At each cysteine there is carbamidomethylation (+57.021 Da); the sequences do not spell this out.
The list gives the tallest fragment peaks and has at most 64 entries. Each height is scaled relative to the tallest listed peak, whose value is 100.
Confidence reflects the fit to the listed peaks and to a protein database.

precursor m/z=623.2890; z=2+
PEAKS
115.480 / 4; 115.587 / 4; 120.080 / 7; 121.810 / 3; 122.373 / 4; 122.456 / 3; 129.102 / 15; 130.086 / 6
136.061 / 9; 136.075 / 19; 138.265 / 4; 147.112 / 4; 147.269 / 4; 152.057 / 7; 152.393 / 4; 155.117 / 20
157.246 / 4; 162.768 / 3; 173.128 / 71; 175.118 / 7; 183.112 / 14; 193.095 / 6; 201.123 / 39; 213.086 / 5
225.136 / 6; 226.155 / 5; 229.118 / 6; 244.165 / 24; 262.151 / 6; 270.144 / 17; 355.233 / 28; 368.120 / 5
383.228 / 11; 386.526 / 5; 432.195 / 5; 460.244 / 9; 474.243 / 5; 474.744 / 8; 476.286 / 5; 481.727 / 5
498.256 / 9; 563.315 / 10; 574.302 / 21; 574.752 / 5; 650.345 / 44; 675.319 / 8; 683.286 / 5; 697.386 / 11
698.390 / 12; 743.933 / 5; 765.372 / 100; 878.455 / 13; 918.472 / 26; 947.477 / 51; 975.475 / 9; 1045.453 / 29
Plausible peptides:
#1 SIS(ph)IDSSTLSR, 99%
Elemental formula: C47H85N14O23P
Theoretical neutral mass: 1244.5650 Da
Matched intensity: 60%
Backbone bonds with an ion: 8 of 10
Neutral mass: 1244.563 Da
Stretches of unproven order: S1-I2, T8-L9
Peak annotations: 173.13: a2, 175.12: y1, 183.11: b2-H2O, 201.12: b2, 229.12: int ID, 262.15: y2, 270.14: b3-H3PO4, 368.12: b3, 383.23: b4-H3PO4, 474.24: y9-H3PO4^2, 476.29: y4, 498.26: b5-H3PO4, 563.32: y5, 574.30: parent-H3PO4^2, 650.35: y6, 765.37: y7, 878.46: y8, 947.48: y9-H3PO4, 1045.45: y9

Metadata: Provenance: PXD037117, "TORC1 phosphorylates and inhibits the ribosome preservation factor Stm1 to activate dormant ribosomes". Organisms in this study: Saccharomyces cerevisiae and Homo sapiens. Sample conditions: extract: phosphopeptides (Fe(III)-IMAC enrichment). Analysis was carried out on Orbitrap Fusion Lumos.